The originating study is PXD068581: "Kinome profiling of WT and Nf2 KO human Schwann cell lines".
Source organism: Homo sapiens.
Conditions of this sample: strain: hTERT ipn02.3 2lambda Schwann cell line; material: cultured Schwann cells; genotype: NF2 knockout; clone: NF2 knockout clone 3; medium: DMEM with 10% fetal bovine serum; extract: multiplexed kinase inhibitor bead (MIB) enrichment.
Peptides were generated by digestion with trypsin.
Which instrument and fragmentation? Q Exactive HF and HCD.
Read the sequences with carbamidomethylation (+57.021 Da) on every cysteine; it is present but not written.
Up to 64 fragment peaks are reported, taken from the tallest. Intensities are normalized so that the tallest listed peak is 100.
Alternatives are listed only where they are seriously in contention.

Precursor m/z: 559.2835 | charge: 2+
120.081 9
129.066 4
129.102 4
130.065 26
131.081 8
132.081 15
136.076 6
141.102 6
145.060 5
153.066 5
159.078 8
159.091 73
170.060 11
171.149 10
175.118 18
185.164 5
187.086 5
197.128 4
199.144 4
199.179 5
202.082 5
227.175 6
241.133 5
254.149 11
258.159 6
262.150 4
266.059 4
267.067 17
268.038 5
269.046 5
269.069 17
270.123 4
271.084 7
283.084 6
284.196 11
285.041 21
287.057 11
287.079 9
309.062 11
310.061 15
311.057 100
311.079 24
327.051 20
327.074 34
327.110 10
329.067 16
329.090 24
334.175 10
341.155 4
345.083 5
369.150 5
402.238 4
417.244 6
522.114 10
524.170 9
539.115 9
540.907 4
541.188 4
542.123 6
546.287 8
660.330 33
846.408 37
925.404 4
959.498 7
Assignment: GTLWNEIER (confident, 99%)
Modifications: none
Formula: C49H76N14O16
Monoisotopic mass: 1116.5564 Da
Error: -3.5 ppm
Backbone bonds with an ion: 6 of 8
Species: Homo sapiens
Observed mass: 1116.552 Da
What each peak is: {"131.081": "a2", "159.078": "b2", "159.091": "immonium W", "175.118": "y1", "254.149": "b3-H2O", "417.244": "y3", "546.287": "y4", "660.330": "y5", "846.408": "y6", "959.498": "y7"}